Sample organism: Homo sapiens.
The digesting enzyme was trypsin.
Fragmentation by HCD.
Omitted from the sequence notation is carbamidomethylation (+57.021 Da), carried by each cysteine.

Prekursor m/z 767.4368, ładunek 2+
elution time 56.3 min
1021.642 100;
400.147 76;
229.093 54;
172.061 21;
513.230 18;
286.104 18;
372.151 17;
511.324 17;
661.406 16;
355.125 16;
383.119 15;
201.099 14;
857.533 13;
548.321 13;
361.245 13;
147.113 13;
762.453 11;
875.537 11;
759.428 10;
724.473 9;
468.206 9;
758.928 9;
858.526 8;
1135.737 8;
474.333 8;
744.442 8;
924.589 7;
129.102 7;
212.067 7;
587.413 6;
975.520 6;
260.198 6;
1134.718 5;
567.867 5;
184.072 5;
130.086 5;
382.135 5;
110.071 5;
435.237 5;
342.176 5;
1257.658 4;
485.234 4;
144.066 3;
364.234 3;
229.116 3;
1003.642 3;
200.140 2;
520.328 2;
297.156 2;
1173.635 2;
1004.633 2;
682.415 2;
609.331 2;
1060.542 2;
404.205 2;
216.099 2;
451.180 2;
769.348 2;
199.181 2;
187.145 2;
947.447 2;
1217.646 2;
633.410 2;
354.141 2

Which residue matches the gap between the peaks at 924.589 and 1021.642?
Difference 97.053, in line with proline (P) (residue mass 97.053).

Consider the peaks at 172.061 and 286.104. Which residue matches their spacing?
The gap comes to 114.043. The residue that fits is asparagine (N), residue mass 114.043.

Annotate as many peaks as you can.
m/z 147.113: y1
m/z 260.198: y2
m/z 361.245: y3
m/z 474.333: y4
m/z 587.413: y5
m/z 724.473: y6
m/z 924.589: y8
m/z 1021.642: y9
m/z 511.324: y9++
m/z 1134.718: y10
m/z 567.867: y10++
m/z 172.061: b1
m/z 286.104: b2
m/z 400.147: b3
m/z 513.230: b4
m/z 1060.542: b9
m/z 1173.635: b10
m/z 129.102: y1-H2O
m/z 130.086: y1-NH3
m/z 382.135: b3-H2O
m/z 383.119: b3-NH3
m/z 1257.658: b11-NH3
m/z 144.066: a1
m/z 372.151: a3
m/z 485.234: a4
m/z 758.928: precursor-NH3++
m/z 201.099: internal NN-CO
m/z 229.093: internal NN
m/z 342.176: internal NNL
m/z 364.234: internal LHL
m/z 435.237: internal PSLH
m/z 548.321: internal PSLHL
m/z 661.406: internal PSLHLI
m/z 110.071: immonium H
m/z 759.428: precursor-NH3++ isotope

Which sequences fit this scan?
(ac)-ENNLPSLHLITIK
Probability: 99%

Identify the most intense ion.
m/z 1021.642 = y9; the last 9 residues (PSLHLITIK), charge 1+.

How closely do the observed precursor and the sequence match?
The expected m/z is 767.4354, making the error +1.8 ppm.